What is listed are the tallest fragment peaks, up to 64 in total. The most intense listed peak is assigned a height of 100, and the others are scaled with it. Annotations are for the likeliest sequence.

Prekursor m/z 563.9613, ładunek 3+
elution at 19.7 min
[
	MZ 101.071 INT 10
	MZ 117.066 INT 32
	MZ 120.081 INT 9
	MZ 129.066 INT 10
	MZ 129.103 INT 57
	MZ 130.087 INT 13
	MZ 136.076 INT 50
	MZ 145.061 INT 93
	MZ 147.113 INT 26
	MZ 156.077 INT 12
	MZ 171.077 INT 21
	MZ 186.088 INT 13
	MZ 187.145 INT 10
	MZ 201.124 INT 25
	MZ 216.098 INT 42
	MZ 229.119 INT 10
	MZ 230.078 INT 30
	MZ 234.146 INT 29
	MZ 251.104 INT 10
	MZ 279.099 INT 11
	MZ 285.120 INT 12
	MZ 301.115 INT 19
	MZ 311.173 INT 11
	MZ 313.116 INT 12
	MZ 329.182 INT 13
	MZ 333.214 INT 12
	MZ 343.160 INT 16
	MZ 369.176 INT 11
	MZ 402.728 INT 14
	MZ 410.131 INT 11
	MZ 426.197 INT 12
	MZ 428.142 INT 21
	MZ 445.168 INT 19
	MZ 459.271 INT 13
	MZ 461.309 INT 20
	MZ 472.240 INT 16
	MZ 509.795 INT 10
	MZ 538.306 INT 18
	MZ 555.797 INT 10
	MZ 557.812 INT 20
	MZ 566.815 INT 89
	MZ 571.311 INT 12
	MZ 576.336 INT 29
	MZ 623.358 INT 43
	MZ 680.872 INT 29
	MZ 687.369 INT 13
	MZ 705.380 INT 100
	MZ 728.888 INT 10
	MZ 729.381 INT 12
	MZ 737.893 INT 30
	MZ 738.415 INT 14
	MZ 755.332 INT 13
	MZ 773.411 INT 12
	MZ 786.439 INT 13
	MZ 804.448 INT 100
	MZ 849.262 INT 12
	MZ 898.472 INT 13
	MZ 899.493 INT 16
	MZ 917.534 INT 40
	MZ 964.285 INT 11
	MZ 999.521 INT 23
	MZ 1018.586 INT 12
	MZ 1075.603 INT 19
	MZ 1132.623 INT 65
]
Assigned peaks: internal GA-28 at 101.071, a(2) at 117.066, internal GA at 129.066, y(1)-18 at 129.103, y(1)-17 at 130.087, b(2) at 145.061, y(1) at 147.113, internal AN at 186.088, internal DL-28 at 201.124, b(3) at 216.098, internal DL at 229.119, internal ND at 230.078, y(2) at 234.146, internal AND at 301.115, b(4)-17 at 313.116, internal LGGT at 329.182, y(3) at 333.214, internal NDL at 343.160, y(7)^2 at 402.728, b(5)-17 at 428.142, b(5) at 445.168, y(8)^2 at 459.271, y(4) at 461.309, internal VEDK at 472.240, y(9)^2 at 509.795, y(10)^2 at 538.306, y(11)-18^2 at 557.812, y(11)^2 at 566.815, y(5) at 576.336, y(12)^2 at 623.358, y(13)^2 at 680.872, y(6)-18 at 687.369, y(6) at 705.380, y(14)-18^2 at 728.888, y(14)-17^2 at 729.381, y(14)^2 at 737.893, b(9)-18 at 755.332, y(15)^2 at 773.411, y(7)-18 at 786.439, y(7) at 804.448, y(8) at 917.534, y(9) at 1018.586, y(10) at 1075.603, y(11) at 1132.623
Proposed peptide: SGANDLGGTLVEDKVSK
Confidence: 0.99
Modifications: none
Formula: C70H120N20O28
Monoisotopic mass: 1688.8581 Da
Share of listed intensity explained: 81%
Backbone bonds with an ion: 15 of 16
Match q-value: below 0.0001
Source protein: 5-amino-6-(D-ribitylamino)uracil--L-tyrosine 4-hydroxyphenyl transferase 2 (cofH2, Q6M160)
Protein positions: 306-322
Species: Methanococcus maripaludis
Precursor neutral mass: 1688.862 Da
Order not fixed by the main ion series: S1-G2

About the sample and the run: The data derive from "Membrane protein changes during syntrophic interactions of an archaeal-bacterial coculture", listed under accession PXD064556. Organisms in this study: Nitratidesulfovibrio vulgaris str. Hildenborough and Methanococcus maripaludis S2. Conditions of this sample: treatment: monoculture; material: whole cells; medium: CCMA medium, anaerobic, 37 °C; time: stationary phase. Protease used: trypsin. Tandem mass spectra were obtained on Orbitrap Exploris 480 by means of HCD fragmentation.